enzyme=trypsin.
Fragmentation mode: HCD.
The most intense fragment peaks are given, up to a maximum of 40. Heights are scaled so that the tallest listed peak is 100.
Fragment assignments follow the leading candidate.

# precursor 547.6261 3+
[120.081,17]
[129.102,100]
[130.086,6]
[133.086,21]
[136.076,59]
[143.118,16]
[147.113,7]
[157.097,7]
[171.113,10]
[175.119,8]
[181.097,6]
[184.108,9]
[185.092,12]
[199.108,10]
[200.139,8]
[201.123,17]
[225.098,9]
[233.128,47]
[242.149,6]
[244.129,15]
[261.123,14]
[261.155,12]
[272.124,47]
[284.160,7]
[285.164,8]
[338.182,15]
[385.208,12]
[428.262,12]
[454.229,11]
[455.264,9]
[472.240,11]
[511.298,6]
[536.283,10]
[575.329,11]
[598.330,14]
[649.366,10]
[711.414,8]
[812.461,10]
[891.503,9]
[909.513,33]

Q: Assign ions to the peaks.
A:
- y1+ +K, 147.113
- y2+ +N, 261.155
- y4+ +HI, 511.298
- y5+ +S, 598.330
- y6+ +I, 711.414
- y7+ +T, 812.461
- y8+ +P, 909.513
- y8++, 455.264
- b1+ +(cam)-V, 157.097
- b2+ +D, 272.124
- b3+ +L, 385.208
- b4+ +S, 472.240
- y1-NH3+, 130.086
- y8-H2O+, 891.503
- b4-H2O+, 454.229
- a1+, 129.102
- a2+, 244.129
- int(PT-CO), 171.113
- int(PT-H2O), 181.097
- int(SP), 185.092
- int(PT), 199.108
- int(LS), 201.123
- int(SH), 225.098
- int(PY-CO), 233.128
- int(PY), 261.123
- int(ISH), 338.182
- int(PTISH), 536.283
- int(PTISHI), 649.366
- immonium Y, 136.076

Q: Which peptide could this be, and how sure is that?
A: (cam)-VDLSPYPTISHINK
Confidence: 85%

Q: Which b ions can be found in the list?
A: b1, b2, b3 and b4.

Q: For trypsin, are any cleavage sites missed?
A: No missed cleavages.

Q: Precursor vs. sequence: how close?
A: theoretical_mz=547.6263; error=-0.3 ppm.